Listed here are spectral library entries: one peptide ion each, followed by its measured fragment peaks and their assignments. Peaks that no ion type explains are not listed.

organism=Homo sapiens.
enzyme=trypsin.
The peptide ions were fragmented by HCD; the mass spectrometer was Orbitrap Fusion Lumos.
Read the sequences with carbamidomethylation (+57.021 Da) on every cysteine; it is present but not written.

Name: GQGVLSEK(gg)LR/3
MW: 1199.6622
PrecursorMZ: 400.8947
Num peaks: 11
169.060 35 b2-17
175.118 42 y1
186.087 32 b2
288.203 32 y2
373.711 9 y5^2
530.340 27 y3
641.374 9 y4-18
659.382 37 y4
728.411 10 y5-18
746.415 100 y5
859.497 42 y6
Certainty: near certain

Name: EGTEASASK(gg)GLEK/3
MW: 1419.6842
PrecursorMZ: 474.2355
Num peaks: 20
129.102 62 y1-18
130.086 12 y1-17
147.112 48 y1
159.076 34 a2
169.061 29 b2-18
213.086 18 int. TE-18
231.098 20 int. TE
258.144 22 y2-18
270.108 32 b3-18
276.154 16 y2
388.220 14 y6^2
399.152 15 b4-18
446.261 100 y4
458.245 25 y8-18^2
467.254 20 y8^2
558.294 15 y10-18^2
688.398 34 y5
775.432 63 y6
846.466 23 y7
933.490 23 y8
Certainty: near certain